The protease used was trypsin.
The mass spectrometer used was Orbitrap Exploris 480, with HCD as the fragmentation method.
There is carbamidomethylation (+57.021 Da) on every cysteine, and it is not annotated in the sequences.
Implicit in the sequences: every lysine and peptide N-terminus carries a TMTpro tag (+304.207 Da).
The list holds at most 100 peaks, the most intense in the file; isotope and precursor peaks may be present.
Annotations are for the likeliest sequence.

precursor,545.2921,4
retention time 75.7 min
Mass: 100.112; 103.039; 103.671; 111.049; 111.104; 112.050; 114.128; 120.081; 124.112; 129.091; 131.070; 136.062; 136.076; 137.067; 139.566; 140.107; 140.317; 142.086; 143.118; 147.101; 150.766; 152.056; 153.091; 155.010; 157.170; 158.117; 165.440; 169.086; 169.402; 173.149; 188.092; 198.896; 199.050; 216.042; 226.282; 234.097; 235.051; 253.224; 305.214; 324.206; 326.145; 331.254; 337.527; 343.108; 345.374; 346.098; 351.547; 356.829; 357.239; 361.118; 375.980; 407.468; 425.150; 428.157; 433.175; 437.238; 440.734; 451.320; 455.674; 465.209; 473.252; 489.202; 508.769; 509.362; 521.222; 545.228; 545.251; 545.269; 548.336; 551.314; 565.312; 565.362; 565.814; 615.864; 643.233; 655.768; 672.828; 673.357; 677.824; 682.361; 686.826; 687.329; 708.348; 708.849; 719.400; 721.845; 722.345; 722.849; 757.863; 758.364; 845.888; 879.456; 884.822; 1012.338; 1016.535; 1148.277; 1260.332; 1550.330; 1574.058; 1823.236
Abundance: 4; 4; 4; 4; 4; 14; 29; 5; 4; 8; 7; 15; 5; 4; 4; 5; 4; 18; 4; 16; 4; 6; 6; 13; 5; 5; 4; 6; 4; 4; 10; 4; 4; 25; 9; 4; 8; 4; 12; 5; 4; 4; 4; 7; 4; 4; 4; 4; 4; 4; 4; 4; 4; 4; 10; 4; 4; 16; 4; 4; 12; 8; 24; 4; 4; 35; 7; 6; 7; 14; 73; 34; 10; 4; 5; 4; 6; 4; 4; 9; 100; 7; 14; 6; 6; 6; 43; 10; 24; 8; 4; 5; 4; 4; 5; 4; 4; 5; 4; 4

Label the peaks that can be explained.
451.320: y1, 565.362: y2, 719.400: b3, 473.252: b5++, 1016.535: b6, 508.769: b6++, 565.312: b7++, 686.826: b8++, 722.345: b9++, 757.863: b10++, 548.336: y2-NH3, 324.206: y3-NH3++, 677.824: b8-H2O++, 428.157: int(ALY(ph)), 136.076: Imm-Y, 216.042: Imm-Y(ph), 305.214: intact tag, 565.814: b7++ 13C, 687.329: b8++ 13C, 722.849: b9++ 13C, 758.364: b10++ 13C

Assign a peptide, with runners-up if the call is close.
REEPEALY(ph)AAVNK (confident)

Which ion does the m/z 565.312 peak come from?
m/z 565.312 is b7++: the first 7 residues (REEPEAL), charge 2+.

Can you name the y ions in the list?
y1 and y2.

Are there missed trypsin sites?
1; cleavage was missed after R1.

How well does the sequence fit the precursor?
Theoretical m/z 545.2917; mass error +0.6 ppm.